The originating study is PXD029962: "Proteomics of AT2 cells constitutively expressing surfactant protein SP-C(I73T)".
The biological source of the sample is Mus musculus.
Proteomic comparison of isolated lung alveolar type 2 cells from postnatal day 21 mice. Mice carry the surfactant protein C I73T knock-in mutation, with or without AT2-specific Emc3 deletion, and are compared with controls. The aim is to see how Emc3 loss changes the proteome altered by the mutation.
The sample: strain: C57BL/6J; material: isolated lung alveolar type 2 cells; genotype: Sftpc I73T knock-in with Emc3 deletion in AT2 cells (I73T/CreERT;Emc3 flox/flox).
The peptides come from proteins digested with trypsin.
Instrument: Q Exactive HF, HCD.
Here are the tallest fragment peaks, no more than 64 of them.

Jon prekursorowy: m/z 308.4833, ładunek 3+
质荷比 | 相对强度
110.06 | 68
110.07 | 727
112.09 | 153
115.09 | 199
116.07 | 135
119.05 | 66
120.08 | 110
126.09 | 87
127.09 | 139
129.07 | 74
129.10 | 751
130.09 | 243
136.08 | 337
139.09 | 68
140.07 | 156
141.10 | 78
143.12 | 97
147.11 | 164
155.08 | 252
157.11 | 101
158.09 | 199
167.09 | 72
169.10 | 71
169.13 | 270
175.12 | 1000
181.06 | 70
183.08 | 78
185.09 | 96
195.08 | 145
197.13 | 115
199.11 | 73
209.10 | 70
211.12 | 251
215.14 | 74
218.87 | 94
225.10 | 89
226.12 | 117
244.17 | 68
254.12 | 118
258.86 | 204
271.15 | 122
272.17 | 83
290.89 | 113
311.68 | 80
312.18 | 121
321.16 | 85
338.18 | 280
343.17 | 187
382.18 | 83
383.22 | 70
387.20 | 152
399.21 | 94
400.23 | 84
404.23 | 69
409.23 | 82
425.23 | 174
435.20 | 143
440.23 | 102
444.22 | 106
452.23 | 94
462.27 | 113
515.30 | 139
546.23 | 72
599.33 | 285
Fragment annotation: y1 +R at 175.12, y2 +Y at 338.18, y3 +N at 452.23, b3 +ARD at 343.17, y1-H2O at 157.11, y1-NH3 at 158.09, y2-NH3 at 321.16, y3-NH3 at 435.20, b2-NH3 at 211.12, immonium R-NH3 at 112.09, immonium Y at 136.08
Interpretation: ARDENYR
How sure: high, 90%
PTMs: none
Formula: C37H58N14O14
Calculated monoisotopic mass: 922.4257 Da
Share of listed intensity explained: 28%
Protein match: Vitamin K epoxide reductase complex subunit 1 (Vkorc1, Q9CRC0)
Species: Mus musculus
Residues whose order the peaks leave open: A1-D3